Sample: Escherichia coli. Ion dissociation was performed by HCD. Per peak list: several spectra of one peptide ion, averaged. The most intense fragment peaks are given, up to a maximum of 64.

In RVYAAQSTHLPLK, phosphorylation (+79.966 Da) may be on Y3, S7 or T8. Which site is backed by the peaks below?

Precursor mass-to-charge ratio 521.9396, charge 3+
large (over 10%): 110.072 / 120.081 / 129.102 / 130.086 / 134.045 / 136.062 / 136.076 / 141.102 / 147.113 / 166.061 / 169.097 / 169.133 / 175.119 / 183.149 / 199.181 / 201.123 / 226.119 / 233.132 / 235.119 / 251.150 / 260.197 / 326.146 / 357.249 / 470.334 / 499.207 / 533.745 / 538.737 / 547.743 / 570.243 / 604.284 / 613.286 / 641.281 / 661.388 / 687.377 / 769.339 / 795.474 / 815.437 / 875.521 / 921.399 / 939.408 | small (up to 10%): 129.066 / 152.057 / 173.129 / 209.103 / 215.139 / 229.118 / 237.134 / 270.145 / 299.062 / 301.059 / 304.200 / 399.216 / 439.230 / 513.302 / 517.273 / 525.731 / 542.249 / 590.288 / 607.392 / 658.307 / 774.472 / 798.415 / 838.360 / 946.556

A modification at Y3 accounts for b4 at 570.243, b5 at 641.281 and b6 at 769.339, whereas one at S7 does not. For b4 at 570.243, b5 at 641.281 and b6 at 769.339, Y3 gives a match and placement on T8 gives none. Localized to Y3: RVY[Phospho]AAQSTHLPLK.

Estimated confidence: near certain
Peak labels:
110.072  immonium H
120.081  b2-NH3²⁺
129.102  y1-H2O
130.086  y1-NH3
136.076  immonium Y
147.113  y1
251.150  internal HL
260.197  y2
304.200  y5²⁺
326.146  internal STH
357.249  y3
439.230  internal STHL
470.334  y4
499.207  b3
538.737  b9-H2O²⁺
542.249  a4
547.743  b9²⁺
570.243  b4
604.284  b10²⁺
607.392  y5
613.286  a5
641.281  b5
769.339  b6
795.474  y7
838.360  b7-H2O
939.408  b8-H2O